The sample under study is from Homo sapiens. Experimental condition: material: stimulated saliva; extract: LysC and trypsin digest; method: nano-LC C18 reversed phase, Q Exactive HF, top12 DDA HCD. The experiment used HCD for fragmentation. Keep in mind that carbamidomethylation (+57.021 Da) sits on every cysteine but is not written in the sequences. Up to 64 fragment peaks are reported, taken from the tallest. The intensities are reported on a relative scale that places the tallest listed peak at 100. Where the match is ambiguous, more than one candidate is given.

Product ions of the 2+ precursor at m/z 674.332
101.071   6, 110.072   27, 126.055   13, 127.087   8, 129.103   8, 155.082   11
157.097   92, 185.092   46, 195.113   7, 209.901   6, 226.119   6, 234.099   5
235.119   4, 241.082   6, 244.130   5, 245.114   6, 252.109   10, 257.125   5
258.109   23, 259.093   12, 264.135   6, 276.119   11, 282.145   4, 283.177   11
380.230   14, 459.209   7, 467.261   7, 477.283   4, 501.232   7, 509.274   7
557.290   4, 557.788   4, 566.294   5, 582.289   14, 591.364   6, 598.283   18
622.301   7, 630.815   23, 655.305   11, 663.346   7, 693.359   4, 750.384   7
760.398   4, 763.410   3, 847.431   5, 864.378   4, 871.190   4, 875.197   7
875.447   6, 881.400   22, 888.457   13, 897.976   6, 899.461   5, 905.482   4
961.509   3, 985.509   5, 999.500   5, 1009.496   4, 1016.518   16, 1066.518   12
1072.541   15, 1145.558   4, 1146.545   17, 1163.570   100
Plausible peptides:
1. SPPGKPQ(deam)GPPQQE (confidence 99%)
Elemental formula: C58H90N16O21
Share of listed intensity explained: 74%
Bond coverage: 9 of 12
Assigned peaks: imm(Q) at 101.07, internal PG-CO at 127.09, internal PG at 155.08, a2+ at 157.10, b2+ at 185.09, internal PP at 195.11, internal PQ at 226.12, internal QQ at 257.13, y2-H2O+ at 258.11, y2-NH3+ at 259.09, b3-H2O+ at 264.14, y2+ at 276.12, b3+ at 282.15, internal PGK at 283.18, internal PPGK at 380.23, b5+ at 467.26, internal PPGKP at 477.28, y4+ at 501.23, internal PGKPQ(deam) at 509.27, internal PGKPQ(deam)G at 566.29, y11++ at 582.29, y5+ at 598.28, y12-NH3++ at 622.30, y12++ at 630.82, y6+ at 655.31, b7+ at 693.36, b8+ at 750.38, b9+ at 847.43, y8-NH3+ at 864.38, y8+ at 881.40, y9+ at 1009.50, y10+ at 1066.52, b11+ at 1072.54, y11-H2O+ at 1145.56, y11-NH3+ at 1146.55, y11+ at 1163.57